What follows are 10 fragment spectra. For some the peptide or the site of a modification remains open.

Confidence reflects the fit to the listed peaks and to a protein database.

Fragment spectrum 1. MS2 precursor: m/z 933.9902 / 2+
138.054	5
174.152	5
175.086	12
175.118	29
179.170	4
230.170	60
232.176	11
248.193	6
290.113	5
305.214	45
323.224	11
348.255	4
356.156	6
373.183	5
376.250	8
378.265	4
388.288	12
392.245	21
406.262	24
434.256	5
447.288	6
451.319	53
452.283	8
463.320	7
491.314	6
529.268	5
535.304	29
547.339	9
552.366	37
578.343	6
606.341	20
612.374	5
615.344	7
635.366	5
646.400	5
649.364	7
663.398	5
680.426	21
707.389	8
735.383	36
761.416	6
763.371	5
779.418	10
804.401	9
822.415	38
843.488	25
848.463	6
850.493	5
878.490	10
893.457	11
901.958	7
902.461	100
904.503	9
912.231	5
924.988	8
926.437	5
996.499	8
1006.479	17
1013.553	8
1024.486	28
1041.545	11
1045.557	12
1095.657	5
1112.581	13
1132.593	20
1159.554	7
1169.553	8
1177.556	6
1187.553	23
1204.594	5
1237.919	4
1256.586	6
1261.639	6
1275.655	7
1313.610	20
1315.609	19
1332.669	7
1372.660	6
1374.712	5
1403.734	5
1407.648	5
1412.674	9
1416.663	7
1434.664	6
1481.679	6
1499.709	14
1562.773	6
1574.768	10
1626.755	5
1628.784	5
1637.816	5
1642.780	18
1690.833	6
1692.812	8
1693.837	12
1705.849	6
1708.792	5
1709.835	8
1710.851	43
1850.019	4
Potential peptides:
#1 [TMTpro]-TEAESW[Oxidation]YQTK[TMTpro] (0.90)
Error: +0.1 ppm | Backbone bonds with an ion: 9 of 9
Ion assignments:
m/z 305.214: cleaved tag
m/z 378.265: a1
m/z 406.262: b1
m/z 451.319: y1
m/z 535.304: b2
m/z 552.366: y2
m/z 578.343: a3
m/z 606.341: b3
m/z 663.398: y3-17
m/z 680.426: y3
m/z 707.389: a4
m/z 735.383: b4
m/z 804.401: b5-18
m/z 822.415: b5
m/z 843.488: y4
m/z 924.988: parent-18(2+)
m/z 996.499: a6
m/z 1006.479: b6-18
m/z 1024.486: b6
m/z 1045.557: y5
m/z 1132.593: y6
m/z 1159.554: a7
m/z 1187.553: b7
m/z 1261.639: y7
m/z 1315.609: b8
m/z 1332.669: y8
m/z 1416.663: b9

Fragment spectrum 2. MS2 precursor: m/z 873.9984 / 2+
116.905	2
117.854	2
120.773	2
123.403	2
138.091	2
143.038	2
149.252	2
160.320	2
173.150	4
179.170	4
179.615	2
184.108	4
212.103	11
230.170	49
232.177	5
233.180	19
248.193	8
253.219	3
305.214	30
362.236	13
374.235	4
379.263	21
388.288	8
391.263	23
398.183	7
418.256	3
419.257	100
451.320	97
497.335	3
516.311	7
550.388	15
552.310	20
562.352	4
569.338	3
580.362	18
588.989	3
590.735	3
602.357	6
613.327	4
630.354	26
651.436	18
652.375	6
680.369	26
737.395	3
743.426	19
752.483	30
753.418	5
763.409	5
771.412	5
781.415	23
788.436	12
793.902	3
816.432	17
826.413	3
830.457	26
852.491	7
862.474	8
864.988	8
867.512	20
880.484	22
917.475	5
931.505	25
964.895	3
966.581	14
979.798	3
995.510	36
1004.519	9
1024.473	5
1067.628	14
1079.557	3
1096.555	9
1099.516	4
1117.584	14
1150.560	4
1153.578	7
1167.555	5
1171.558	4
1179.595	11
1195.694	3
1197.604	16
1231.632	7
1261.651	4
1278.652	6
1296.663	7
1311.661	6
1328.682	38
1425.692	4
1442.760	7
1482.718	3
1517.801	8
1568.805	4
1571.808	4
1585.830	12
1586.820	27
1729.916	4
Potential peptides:
#1 [TMTpro]-GW[Trp->Kynurenin]QTVDTTVK[TMTpro] (0.90)
Error: +0.8 ppm | Backbone bonds with an ion: 9 of 9
Ion assignments:
m/z 305.214: cleaved tag
m/z 362.236: b1
m/z 451.320: y1
m/z 550.388: y2
m/z 552.310: b2
m/z 651.436: y3
m/z 652.375: a3
m/z 680.369: b3
m/z 752.483: y4
m/z 753.418: a4
m/z 763.409: b4-18
m/z 781.415: b4
m/z 852.491: a5
m/z 862.474: b5-18
m/z 864.988: parent-18(2+)
m/z 867.512: y5
m/z 880.484: b5
m/z 966.581: y6
m/z 995.510: b6
m/z 1067.628: y7
m/z 1096.555: b7
m/z 1179.595: b8-18
m/z 1195.694: y8
m/z 1197.604: b8

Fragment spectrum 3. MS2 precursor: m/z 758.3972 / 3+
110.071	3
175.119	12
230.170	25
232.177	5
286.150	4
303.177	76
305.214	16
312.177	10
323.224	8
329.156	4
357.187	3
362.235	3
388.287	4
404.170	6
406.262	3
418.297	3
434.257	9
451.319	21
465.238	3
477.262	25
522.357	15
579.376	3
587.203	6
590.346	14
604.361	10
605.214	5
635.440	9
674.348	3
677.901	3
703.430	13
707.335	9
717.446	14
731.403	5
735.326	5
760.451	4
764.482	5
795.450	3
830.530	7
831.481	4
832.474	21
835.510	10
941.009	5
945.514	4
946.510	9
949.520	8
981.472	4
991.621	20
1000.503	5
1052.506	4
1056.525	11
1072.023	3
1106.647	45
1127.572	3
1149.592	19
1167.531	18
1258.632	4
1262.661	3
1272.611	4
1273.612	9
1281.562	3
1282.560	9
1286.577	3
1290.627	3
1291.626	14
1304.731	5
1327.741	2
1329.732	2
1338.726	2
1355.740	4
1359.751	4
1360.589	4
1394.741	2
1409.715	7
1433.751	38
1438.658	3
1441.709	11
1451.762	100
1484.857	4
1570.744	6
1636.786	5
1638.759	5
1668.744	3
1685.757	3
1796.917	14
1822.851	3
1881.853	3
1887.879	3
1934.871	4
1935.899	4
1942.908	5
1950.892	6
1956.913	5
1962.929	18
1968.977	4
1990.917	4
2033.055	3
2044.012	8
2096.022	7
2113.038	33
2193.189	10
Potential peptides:
#1 [+304.2071]-GDLLEC[+45.9877]ADDRAELAK[+304.2071] (0.90)
Ion assignments:
m/z 305.214: cleaved tag
m/z 357.187: int RAE
m/z 362.235: b1
m/z 451.319: y1
m/z 477.262: b2
m/z 522.357: y2
m/z 590.346: b3
m/z 635.440: y3
m/z 703.430: b4
m/z 764.482: y4
m/z 832.474: b5
m/z 981.472: b6
m/z 991.621: y6
m/z 1052.506: b7
m/z 1106.647: y7
m/z 1167.531: b8
m/z 1282.560: b9
m/z 1438.658: b10
m/z 1441.709: y10
m/z 1570.744: y11
m/z 1796.917: y13
m/z 1822.851: b14

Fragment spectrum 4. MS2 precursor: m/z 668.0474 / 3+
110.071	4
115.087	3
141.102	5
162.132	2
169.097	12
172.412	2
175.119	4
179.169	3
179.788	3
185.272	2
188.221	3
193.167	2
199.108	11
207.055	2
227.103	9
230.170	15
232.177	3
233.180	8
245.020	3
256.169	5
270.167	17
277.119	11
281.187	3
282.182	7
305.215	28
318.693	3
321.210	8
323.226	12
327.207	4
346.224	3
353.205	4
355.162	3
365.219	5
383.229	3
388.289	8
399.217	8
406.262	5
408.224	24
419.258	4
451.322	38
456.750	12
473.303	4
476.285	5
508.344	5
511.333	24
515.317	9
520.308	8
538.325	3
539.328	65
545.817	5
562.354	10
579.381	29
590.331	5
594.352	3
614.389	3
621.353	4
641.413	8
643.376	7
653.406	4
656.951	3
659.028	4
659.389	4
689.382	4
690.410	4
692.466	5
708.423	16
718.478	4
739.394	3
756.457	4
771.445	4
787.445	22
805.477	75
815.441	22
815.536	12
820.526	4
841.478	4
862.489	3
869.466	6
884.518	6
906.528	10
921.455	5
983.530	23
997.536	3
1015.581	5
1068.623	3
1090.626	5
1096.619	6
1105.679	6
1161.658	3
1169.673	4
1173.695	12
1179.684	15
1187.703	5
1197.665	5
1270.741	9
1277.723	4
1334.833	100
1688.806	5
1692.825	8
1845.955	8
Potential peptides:
#1 [TMTpro]-PHP[Oxidation]YPALTPEQK[TMTpro] (0.65)
#2 something else (0.35)
Ion assignments:
m/z 110.071: imm. H
m/z 141.102: int PA-28
m/z 169.097: int PA
m/z 199.108: int TP
m/z 227.103: int PE
m/z 270.167: b2(2+)
m/z 277.119: int P[Oxidation]Y
m/z 282.182: int PAL
m/z 305.215: cleaved tag
m/z 355.162: int PEQ
m/z 383.229: int PALT
m/z 399.217: b4-18(2+)
m/z 408.224: b4(2+)
m/z 451.322: y1
m/z 456.750: b5(2+)
m/z 511.333: a2
m/z 539.328: b2
m/z 562.354: y2-17
m/z 579.381: y2
m/z 590.331: b8-18(2+)
m/z 594.352: y8(2+)
m/z 690.410: y3-18
m/z 708.423: y3
m/z 787.445: a4
m/z 805.477: y4
m/z 815.441: b4
m/z 906.528: y5
m/z 983.530: b6
m/z 1068.623: a7
m/z 1096.619: b7
m/z 1169.673: a8
m/z 1187.703: y8
m/z 1197.665: b8

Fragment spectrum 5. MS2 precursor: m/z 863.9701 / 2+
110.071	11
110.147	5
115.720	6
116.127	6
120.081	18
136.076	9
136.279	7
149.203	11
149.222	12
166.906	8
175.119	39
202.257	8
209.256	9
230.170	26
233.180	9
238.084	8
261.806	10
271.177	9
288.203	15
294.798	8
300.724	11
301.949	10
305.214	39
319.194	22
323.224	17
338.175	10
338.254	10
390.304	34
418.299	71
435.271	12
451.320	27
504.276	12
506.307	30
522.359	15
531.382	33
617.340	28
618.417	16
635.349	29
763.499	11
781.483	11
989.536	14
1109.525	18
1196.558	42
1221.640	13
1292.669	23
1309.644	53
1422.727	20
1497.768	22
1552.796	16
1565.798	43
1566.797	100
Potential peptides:
#1 [TMTpro]-LLSYVD[Dehydrated]DEAFIR (0.40)
#2 [TMTpro]-LLSYVDD[Dehydrated]EAFIR (0.40)
#3 [TMTpro]-LLSYVDDE[Dehydrated]AFIR (0.10)
Localization is not certain.
Ion assignments (best match):
m/z 120.081: imm. F
m/z 136.076: imm. Y
m/z 175.119: y1
m/z 271.177: y2-17
m/z 288.203: y2
m/z 305.214: cleaved tag
m/z 390.304: a1
m/z 418.299: b1
m/z 435.271: y3
m/z 506.307: y4
m/z 531.382: b2
m/z 617.340: y5-18
m/z 618.417: b3
m/z 635.349: y5
m/z 781.483: b4
m/z 1109.525: y9
m/z 1196.558: y10
m/z 1221.640: b8
m/z 1292.669: b9
m/z 1309.644: y11

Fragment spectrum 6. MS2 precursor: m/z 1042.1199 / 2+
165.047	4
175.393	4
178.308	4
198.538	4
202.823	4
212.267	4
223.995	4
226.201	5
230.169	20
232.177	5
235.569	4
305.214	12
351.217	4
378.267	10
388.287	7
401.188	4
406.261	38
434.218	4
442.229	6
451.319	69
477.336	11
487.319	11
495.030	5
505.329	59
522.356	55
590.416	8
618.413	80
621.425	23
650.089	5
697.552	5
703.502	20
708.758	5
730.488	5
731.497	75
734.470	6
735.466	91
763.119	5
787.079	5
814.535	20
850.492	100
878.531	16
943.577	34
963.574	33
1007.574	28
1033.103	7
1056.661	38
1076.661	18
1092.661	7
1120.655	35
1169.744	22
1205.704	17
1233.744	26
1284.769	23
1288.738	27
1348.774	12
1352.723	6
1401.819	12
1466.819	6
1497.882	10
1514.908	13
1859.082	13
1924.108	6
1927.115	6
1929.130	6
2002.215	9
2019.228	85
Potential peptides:
#1 [TMTpro]-TVLIM[Oxidation]ELIN[Deamidated]NVAK[TMTpro] (0.99)
Error: -0.1 ppm | Backbone bonds with an ion: 12 of 12
Ion assignments:
m/z 305.214: cleaved tag
m/z 378.267: a1
m/z 406.261: b1
m/z 442.229: int IN[Deamidated]NV
m/z 451.319: y1
m/z 477.336: a2
m/z 487.319: b2-18
m/z 505.329: b2
m/z 522.356: y2
m/z 590.416: a3
m/z 618.413: b3
m/z 621.425: y3
m/z 703.502: a4
m/z 731.497: b4
m/z 735.466: y4
m/z 814.535: b5-64
m/z 850.492: y5
m/z 878.531: b5
m/z 943.577: b6-64
m/z 963.574: y6
m/z 1007.574: b6
m/z 1033.103: parent-18(2+)
m/z 1056.661: b7-64
m/z 1076.661: y7
m/z 1092.661: a7
m/z 1120.655: b7
m/z 1169.744: b8-64
m/z 1205.704: y8
m/z 1233.744: b8
m/z 1284.769: b9-64
m/z 1288.738: y9-64
m/z 1348.774: b9
m/z 1401.819: y10-64
m/z 1497.882: b11-64
m/z 1514.908: y11-64

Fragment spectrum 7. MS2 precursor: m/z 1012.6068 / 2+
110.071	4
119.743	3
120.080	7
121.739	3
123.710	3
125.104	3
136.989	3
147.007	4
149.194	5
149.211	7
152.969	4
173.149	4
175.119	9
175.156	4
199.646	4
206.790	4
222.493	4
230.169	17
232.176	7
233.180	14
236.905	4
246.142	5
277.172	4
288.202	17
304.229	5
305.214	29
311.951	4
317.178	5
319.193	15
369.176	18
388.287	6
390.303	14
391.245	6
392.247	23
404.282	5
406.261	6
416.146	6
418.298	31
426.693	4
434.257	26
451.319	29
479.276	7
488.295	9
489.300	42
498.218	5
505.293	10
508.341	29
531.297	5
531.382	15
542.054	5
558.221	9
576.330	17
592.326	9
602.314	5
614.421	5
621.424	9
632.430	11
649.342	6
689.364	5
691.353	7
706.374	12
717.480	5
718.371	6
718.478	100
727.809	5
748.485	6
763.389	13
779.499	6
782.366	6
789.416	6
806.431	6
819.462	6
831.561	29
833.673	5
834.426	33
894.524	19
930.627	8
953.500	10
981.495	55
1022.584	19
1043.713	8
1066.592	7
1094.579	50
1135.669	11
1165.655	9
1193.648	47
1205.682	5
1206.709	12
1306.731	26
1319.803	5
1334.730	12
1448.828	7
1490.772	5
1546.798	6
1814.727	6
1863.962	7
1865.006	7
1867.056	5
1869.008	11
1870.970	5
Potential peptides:
#1 [TMTpro]-EASGGGAFLVLPLGK[TMTpro] (0.99)
Error: +1.4 ppm | Backbone bonds with an ion: 14 of 14
Ion assignments:
m/z 120.080: imm. F
m/z 305.214: cleaved tag
m/z 406.261: a1
m/z 434.257: b1
m/z 451.319: y1
m/z 505.293: b2
m/z 508.341: y2
m/z 592.326: b3
m/z 621.424: y3
m/z 649.342: b4
m/z 706.374: b5
m/z 718.478: y4
m/z 763.389: b6
m/z 806.431: a7
m/z 831.561: y5
m/z 834.426: b7
m/z 930.627: y6
m/z 953.500: a8
m/z 981.495: b8
m/z 1043.713: y7
m/z 1094.579: b9
m/z 1165.655: a10
m/z 1193.648: b10
m/z 1306.731: b11

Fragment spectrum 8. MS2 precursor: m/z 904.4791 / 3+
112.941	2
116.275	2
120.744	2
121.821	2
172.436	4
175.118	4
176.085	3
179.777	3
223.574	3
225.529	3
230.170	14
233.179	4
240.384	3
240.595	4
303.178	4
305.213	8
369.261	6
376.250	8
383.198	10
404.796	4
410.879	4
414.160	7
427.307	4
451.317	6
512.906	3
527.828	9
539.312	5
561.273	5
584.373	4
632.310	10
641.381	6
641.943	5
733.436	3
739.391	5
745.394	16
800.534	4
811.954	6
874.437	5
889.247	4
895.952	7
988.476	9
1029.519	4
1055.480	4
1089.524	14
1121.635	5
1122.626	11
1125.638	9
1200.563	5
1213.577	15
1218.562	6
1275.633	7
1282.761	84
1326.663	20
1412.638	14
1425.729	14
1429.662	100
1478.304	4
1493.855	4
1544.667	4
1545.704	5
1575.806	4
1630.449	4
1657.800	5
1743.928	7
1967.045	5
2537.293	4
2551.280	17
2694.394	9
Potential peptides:
#1 [TMTpro]-K[TMTpro]VW[Dioxidation]LDPNETNEIANANSR (0.90)
Error: -0.6 ppm | Backbone bonds with an ion: 12 of 17
Ion assignments:
m/z 175.118: y1
m/z 305.213: cleaved tag
m/z 369.261: b1(2+)
m/z 527.828: b3(2+)
m/z 561.273: y5
m/z 584.373: b4(2+)
m/z 632.310: y6
m/z 745.394: y7
m/z 811.954: b8(2+)
m/z 874.437: y8
m/z 988.476: y9
m/z 1089.524: y10
m/z 1200.563: y11-18
m/z 1218.562: y11
m/z 1282.761: b5
m/z 1412.638: y13-17
m/z 1429.662: y13
m/z 1493.855: b7
m/z 1967.045: b11
m/z 2537.293: b17

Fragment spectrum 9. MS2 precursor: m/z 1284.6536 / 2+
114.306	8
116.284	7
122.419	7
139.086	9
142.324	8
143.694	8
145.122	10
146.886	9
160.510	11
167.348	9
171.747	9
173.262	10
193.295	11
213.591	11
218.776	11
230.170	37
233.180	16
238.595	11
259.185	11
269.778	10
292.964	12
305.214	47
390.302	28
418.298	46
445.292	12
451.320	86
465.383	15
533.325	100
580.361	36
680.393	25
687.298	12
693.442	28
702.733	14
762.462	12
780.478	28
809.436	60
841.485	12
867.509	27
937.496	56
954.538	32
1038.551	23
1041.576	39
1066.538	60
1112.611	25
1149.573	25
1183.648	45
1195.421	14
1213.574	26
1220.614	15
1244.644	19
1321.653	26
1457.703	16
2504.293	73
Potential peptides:
#1 [TMTpro]-LDFEQEM[Oxidation]ATAASSSSLEK[TMTpro] (0.99)
Error: +0.2 ppm | Backbone bonds with an ion: 16 of 17
Ion assignments:
m/z 305.214: cleaved tag
m/z 390.302: a1
m/z 418.298: b1
m/z 451.320: y1
m/z 533.325: b2
m/z 580.361: y2
m/z 680.393: b3
m/z 693.442: y3
m/z 762.462: y4-18
m/z 780.478: y4
m/z 809.436: b4
m/z 867.509: y5
m/z 937.496: b5
m/z 954.538: y6
m/z 1041.576: y7
m/z 1066.538: b6
m/z 1112.611: y8
m/z 1149.573: b7-64
m/z 1183.648: y9
m/z 1213.574: b7
m/z 1220.614: b8-64
m/z 1321.653: b9-64

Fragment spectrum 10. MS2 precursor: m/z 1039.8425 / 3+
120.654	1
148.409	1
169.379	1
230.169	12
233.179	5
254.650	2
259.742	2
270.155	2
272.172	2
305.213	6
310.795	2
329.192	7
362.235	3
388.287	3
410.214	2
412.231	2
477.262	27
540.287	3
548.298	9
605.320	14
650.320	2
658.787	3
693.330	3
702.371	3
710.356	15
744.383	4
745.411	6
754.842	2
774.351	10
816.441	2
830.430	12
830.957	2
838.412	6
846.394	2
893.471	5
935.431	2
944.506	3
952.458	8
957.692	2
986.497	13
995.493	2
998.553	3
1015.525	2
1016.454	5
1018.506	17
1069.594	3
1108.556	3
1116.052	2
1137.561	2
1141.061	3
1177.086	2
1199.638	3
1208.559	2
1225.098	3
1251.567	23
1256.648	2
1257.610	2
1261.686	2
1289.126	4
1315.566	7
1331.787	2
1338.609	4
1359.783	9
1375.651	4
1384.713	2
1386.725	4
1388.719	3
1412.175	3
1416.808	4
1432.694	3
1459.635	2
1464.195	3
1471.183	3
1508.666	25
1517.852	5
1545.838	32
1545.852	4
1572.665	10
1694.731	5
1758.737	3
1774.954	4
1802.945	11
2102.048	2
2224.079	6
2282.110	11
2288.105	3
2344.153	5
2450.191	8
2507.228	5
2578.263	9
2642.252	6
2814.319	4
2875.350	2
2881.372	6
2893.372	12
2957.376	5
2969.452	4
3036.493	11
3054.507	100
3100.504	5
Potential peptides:
#1 [TMTpro]-GDAGPAGPK[TMTpro]GEP[Oxidation]GSP[Oxidation]GENGAP[Oxidation]GQM[Oxidation]GPR (0.75)
#2 something else (0.25)
Ion assignments:
m/z 272.172: y2
m/z 305.213: cleaved tag
m/z 329.192: y3
m/z 362.235: b1
m/z 412.231: y4-64
m/z 477.262: b2
m/z 540.287: y5-64
m/z 548.298: b3
m/z 605.320: b4
m/z 702.371: b5
m/z 710.356: y7-64
m/z 774.351: y7
m/z 830.430: b7
m/z 838.412: y9-64
m/z 893.471: b14-17(2+)
m/z 952.458: y10-64
m/z 1016.454: y10
m/z 1018.506: parent-64(3+)
m/z 1108.556: b18(2+)
m/z 1208.559: y22(2+)
m/z 1251.567: y13-64
m/z 1257.610: b22(2+)
m/z 1315.566: y13
m/z 1331.787: a9
m/z 1359.783: b9
m/z 1416.808: b10
m/z 1459.635: y15
m/z 1508.666: y16-64
m/z 1517.852: a11
m/z 1545.852: b11
m/z 1572.665: y16
m/z 1694.731: y18-64
m/z 1758.737: y18
m/z 1774.954: a14
m/z 1802.945: b14
m/z 2102.048: b17
m/z 2224.079: y20-64
m/z 2288.105: y20
m/z 2344.153: b20

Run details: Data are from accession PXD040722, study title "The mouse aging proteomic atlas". This sample is of Mus musculus origin. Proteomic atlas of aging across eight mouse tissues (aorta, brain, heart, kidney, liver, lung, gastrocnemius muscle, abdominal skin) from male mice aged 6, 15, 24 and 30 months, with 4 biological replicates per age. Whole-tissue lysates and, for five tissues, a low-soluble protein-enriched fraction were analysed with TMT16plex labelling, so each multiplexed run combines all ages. Peptides were produced with trypsin as the protease. Mass spectrometer used: Orbitrap Fusion Lumos.